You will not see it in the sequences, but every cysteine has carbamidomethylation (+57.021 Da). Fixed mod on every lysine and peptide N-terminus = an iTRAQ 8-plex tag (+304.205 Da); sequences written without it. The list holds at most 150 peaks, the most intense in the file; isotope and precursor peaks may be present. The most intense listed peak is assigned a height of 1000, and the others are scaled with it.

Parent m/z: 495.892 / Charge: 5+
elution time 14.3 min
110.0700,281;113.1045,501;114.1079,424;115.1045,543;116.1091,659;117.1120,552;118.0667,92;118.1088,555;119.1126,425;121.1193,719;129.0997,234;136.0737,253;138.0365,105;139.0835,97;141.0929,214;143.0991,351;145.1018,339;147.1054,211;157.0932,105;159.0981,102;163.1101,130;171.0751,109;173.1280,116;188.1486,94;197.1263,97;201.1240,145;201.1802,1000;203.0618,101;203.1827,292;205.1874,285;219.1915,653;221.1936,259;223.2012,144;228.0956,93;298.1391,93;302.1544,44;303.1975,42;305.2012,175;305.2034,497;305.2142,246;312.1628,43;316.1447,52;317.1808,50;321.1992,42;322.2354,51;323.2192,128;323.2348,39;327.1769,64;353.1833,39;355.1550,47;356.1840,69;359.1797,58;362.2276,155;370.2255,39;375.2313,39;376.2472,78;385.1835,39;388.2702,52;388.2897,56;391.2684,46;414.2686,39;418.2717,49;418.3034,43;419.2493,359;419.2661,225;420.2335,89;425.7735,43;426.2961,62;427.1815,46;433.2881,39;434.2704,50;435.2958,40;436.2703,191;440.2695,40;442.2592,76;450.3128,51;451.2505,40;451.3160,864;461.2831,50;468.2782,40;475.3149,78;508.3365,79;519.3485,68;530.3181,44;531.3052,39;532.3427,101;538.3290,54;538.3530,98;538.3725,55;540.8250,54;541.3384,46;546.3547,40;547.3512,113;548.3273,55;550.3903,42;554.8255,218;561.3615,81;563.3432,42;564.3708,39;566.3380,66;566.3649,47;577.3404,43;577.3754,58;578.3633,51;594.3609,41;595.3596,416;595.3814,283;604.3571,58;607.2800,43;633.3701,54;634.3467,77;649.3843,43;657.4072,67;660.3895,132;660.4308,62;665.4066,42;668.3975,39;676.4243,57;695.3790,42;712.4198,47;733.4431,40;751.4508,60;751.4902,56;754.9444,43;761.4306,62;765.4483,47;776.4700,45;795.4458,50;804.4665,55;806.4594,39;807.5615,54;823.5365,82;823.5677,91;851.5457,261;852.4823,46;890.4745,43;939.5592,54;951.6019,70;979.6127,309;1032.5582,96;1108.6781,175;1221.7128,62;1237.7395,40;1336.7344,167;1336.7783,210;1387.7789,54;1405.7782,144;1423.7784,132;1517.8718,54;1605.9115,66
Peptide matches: {"NKQELDSLSTGVGSK": "confident, 99%"}
Theoretical neutral mass: 2474.4108 Da
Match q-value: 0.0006
Precursor neutral mass: 2474.424 Da
Peak identities: y1 451.3160; reporter 121.1193; reporter 116.1091; reporter 118.1088; reporter 117.1120; reporter 115.1045; reporter 113.1045; reporter 119.1126; reporter 114.1079; b1 419.2493; b3 979.6127; y3 595.3814; b2 851.5457; cleaved tag 305.2142; b4(2+) 554.8255; b6 1336.7783; b4 1108.6781; b7-H2O 1405.7782; b7 1423.7784; y2 538.3530; a2 823.5677; a3 951.6019; b9-H2O 1605.9115; b5 1221.7128; y5 751.4508; y4-H2O 676.4243; y7 939.5592; y5-H2O 733.4431

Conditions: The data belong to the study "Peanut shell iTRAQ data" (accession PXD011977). The sample analysed here came from Arachis hypogaea. Recorded for this sample: run type: fraction series; material: shell; extract: high-pH reversed-phase peptide fraction; itraq channels: mixed treatment conditions. The peptides come from proteins digested with trypsin. Acquired on TripleTOF 5600.